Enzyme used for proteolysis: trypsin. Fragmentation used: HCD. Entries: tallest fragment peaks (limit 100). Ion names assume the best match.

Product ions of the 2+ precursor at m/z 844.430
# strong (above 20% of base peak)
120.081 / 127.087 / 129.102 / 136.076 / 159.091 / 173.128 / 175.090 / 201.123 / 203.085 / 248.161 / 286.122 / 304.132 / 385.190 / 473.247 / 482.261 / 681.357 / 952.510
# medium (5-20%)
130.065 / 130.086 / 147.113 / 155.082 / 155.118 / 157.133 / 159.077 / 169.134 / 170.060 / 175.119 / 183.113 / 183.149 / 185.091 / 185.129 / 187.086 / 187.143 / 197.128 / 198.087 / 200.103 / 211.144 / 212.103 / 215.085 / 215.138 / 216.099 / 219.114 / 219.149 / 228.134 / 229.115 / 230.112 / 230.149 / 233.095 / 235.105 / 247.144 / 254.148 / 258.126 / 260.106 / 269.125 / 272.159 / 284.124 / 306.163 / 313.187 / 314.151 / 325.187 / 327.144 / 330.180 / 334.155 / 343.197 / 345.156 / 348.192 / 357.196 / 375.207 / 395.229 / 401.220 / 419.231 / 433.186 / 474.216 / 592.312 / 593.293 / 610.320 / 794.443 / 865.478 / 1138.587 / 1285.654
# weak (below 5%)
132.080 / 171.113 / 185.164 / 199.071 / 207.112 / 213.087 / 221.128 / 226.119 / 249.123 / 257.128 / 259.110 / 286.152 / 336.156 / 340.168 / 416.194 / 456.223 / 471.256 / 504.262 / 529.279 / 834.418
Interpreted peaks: 147.11 [y(1)], 248.16 [y(2)], 395.23 [y(3)], 482.26 [y(4)], 610.32 [y(5)], 681.36 [y(6)], 794.44 [y(7)], 865.48 [y(8)], 952.51 [y(9)], 1138.59 [y(10)], 1285.65 [y(11)], 203.09 [b(2)], 304.13 [b(3)], 129.10 [y(1)-H2O], 130.09 [y(1)-NH3], 230.15 [y(2)-H2O], 592.31 [y(5)-H2O], 593.29 [y(5)-NH3], 286.12 [b(3)-H2O], 385.19 [b(4)-H2O], 175.09 [a(2)], 157.13 [internal-AL-CO], 159.08 [internal-SA], 173.13 [internal-TV-CO], 183.11 [internal-TV-H2O], 185.13 [internal-AL], 198.09 [internal-QS-H2O], 200.10 [internal-AQ], 201.12 [internal-TV], 215.09 [internal-MT-H2O], 216.10 [internal-QS], 219.15 [internal-VF-CO], 221.13 [internal-FT-CO], 233.10 [internal-MT], 247.14 [internal-VF], 249.12 [internal-FT], 254.15 [internal-SAL-H2O], 272.16 [internal-SAL], 306.16 [internal-FW-CO], 313.19 [internal-LAQ], 327.14 [internal-WSA-H2O], 330.18 [internal-TVF-H2O], 334.16 [internal-FW], 336.16 [internal-SFT], 343.20 [internal-SALA], 345.16 [internal-WSA], 348.19 [internal-TVF], 120.08 [immonium F], 159.09 [immonium W]
Candidate: AMTVFWSALAQSFTK, 99%
Mods: none
Chemical formula: C79H118N18O21S
Share of listed intensity explained: 70%
Cleavages seen: 13 of 14
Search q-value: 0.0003
Measured neutral mass: 1686.845 Da